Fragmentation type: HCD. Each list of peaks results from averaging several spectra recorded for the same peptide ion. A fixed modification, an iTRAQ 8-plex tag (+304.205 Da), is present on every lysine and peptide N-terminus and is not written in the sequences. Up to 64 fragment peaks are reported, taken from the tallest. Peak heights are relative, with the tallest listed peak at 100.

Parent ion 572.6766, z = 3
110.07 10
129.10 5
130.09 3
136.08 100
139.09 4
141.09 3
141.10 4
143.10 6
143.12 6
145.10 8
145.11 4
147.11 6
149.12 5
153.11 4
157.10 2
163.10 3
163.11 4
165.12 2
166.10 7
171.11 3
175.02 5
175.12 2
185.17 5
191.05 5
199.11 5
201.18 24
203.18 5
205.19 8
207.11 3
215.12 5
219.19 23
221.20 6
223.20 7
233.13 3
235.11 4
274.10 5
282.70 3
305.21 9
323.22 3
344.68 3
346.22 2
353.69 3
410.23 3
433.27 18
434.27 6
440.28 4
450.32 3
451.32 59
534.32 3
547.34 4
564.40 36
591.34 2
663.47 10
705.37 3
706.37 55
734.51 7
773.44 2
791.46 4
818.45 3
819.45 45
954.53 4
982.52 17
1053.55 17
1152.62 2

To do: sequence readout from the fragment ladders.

Precursor m/z = 572.6766, charge = 3+, neutral mass = 1715.008 Da.

Start at 19.018 (water plus a proton) and follow the y series from the C-terminus:
y1 451.32: +432.30 = K(+304.21)
y2 564.40: +113.08 = L/I
y3 663.47: +99.07 = V
y4 734.51: +71.04 = A
From: last y ion; to: whole peptide (MH+); difference: 981.51 = a stretch that the mass alone does not identify

With a proton (1.007) as the starting point, the b ladder from the N-terminus reads:
b1 433.27: +432.26 = Q with the terminal +304.21
b2 534.32: +101.05 = T
b3 591.34: +57.02 = G
b4 706.37: +115.03 = D
b5 819.45: +113.08 = L/I
b6 982.52: +163.07 = Y
b7 1053.55: +71.03 = A
b8 1152.62: +99.07 = V
Remainder from the last b ion to MH+ minus water: 545.38 = maybe K(+304.21) + L/I; order not shown

The peptide comes out as QTGDLYAVLK, calculated mass 1715.008 Da. The masses do not tell L from I, so that choice is not read from the ladders.

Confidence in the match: 99%
Peak assignments:
136.08 → immonium Y
143.12 → int. AV-28
171.11 → int. AV
207.11 → int. YA-28
235.11 → int. YA
274.10 → int. TGD
282.70 → y2^2
305.21 → cleaved tag
433.27 → b1
434.27 → b1 iso1
451.32 → y1
534.32 → b2
564.40 → y2
591.34 → b3
663.47 → y3
706.37 → b4
734.51 → y4
791.46 → a5
819.45 → b5
954.53 → a6
982.52 → b6
1053.55 → b7
1152.62 → b8